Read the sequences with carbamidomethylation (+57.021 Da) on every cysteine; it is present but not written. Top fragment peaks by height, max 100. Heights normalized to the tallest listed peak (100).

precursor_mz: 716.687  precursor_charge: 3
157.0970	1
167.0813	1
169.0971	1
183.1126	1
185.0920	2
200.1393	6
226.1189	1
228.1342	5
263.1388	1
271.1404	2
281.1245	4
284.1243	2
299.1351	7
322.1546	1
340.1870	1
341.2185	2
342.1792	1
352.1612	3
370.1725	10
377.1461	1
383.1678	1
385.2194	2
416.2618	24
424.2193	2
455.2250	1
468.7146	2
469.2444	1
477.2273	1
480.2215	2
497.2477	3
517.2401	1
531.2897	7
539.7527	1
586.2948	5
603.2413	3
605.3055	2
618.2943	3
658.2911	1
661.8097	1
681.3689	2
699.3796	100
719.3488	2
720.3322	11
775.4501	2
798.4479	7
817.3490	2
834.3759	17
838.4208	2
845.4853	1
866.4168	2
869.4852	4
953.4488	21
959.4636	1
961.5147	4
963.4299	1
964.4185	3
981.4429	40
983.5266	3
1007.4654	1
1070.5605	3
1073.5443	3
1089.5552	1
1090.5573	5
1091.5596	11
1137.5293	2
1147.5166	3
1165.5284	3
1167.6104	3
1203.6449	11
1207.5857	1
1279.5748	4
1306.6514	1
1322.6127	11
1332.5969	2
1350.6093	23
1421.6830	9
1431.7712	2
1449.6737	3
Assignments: internal-PS-CO 157.0970; internal-PS-H2O 167.0813; internal-PA 169.0971; internal-PS 185.0920; internal-PSN-H2O 281.1245; internal-PAD 284.1243; internal-PSN 299.1351; internal-PSNA 370.1725; internal-DNF 377.1461; b3 385.2194; y4 416.2618; internal-PSNAV 469.2444; internal-PADGR 497.2477; y5 531.2897; b9 2+ 539.7527; b5 605.3055; y7-H2O 681.3689; y7 699.3796; b6 720.3322; y8 798.4479; b7-NH3 817.3490; b7 834.3759; y9 869.4852; a8 953.4488; b8-H2O 963.4299; b8-NH3 964.4185; b8 981.4429; y10 983.5266; y11 1070.5605; a10 1137.5293; b10-H2O 1147.5166; b10 1165.5284; y12 1167.6104; b11 1279.5748; a12 1322.6127; b12-H2O 1332.5969; b12 1350.6093; a13 1421.6830; b13 1449.6737
Candidates, best first: {"DLRYGDNFPSNAVPADGRAL": 0.99}
Chemical formula: C93H142N28O31
Intensity explained: 78%
Taxon: Caenorhabditis elegans
Measured neutral mass: 2147.039 Da

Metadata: Sample: Caenorhabditis elegans. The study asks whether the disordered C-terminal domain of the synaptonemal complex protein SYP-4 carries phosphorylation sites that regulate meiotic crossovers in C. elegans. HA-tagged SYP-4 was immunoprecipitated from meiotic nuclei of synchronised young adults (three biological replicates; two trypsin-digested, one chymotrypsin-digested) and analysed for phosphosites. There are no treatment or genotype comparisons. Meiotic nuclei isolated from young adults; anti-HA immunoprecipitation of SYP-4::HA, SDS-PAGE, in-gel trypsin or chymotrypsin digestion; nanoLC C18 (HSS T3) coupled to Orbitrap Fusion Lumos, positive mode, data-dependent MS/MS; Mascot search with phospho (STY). The digestion used chymotrypsin.